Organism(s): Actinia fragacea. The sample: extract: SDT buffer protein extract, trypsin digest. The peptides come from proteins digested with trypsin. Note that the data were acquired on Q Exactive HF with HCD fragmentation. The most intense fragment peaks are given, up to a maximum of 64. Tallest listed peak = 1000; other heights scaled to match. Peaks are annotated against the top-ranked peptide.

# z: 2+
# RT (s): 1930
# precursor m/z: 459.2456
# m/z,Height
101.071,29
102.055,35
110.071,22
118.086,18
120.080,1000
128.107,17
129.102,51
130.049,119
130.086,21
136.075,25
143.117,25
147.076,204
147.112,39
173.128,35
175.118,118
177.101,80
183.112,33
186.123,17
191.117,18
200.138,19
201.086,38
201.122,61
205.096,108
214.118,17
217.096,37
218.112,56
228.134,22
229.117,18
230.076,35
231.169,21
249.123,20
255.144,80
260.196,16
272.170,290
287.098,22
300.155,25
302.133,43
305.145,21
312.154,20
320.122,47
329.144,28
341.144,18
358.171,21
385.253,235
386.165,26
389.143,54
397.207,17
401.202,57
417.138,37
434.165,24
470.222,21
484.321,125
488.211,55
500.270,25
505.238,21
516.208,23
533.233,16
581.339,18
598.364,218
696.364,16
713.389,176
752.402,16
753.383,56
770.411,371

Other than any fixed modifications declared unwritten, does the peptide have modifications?
The answer is no.

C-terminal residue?
That is arginine (R).

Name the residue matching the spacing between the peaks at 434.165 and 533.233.
The distance between the peaks is 99.068, which fits the residue mass of valine (V), 99.068.

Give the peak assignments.
175.118 is y1 +R, 272.170 is y2 +P, 385.253 is y3 +I, 484.321 is y4 +V, 598.364 is y5 +N, 713.389 is y6 +D, 770.411 is y7 +G, 205.096 is b2 +FG, 320.122 is b3 +D, 434.165 is b4 +N, 533.233 is b5 +V, 255.144 is y2-NH3, 581.339 is y5-NH3, 696.364 is y6-NH3, 752.402 is y7-H2O, 753.383 is y7-NH3, 417.138 is b4-NH3, 516.208 is b5-NH3, 177.101 is a2, 505.238 is a5, 186.123 is internal NV-CO, 214.118 is internal NV, 230.076 is internal DN, 287.098 is internal GDN, 329.144 is internal DNV, 386.165 is internal GDNV, 120.080 is F immonium

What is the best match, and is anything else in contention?
1. FGDNVIPR (confident, 99%)